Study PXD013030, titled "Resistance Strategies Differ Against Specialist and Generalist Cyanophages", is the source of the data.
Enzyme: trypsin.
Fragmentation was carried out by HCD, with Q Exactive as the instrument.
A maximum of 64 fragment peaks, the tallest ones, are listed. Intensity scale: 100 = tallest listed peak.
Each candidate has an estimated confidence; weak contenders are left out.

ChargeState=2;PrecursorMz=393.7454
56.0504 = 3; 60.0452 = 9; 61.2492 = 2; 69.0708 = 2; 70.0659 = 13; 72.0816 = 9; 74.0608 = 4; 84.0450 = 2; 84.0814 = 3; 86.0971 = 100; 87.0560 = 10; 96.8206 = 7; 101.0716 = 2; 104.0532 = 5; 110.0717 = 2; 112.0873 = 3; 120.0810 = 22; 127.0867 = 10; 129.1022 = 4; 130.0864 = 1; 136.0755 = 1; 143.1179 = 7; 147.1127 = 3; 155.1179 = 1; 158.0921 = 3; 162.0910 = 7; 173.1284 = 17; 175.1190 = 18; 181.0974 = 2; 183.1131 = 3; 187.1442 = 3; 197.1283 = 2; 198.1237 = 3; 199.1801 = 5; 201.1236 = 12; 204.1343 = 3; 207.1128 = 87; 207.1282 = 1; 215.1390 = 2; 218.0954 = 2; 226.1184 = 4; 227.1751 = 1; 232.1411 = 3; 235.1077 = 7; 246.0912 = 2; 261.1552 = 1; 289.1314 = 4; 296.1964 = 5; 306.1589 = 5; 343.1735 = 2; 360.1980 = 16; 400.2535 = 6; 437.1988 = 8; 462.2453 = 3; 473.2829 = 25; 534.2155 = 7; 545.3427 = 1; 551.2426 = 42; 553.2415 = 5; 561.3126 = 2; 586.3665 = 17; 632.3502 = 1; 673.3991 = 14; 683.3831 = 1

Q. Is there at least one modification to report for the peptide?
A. No, none to report.

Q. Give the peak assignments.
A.
immonium S	60.0452
immonium Q-17	84.0450
immonium L/I	86.0971
immonium Q	101.0716
immonium R-17	112.0873
y1-17	158.0921
a2	173.1284
y1	175.1190
b2-18	183.1131
internal-II-28	199.1801
b2	201.1236
internal-II	227.1751
y2	232.1411
b3-18	296.1964
y3-17	343.1735
y3	360.1980
y4	473.2829
y5	586.3665
y6	673.3991

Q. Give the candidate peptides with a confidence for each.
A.
1. LSIIQGR (99%)

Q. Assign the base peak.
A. The identity of the m/z 86.0971 peak is immonium L/I: the immonium ion of leucine or isoleucine.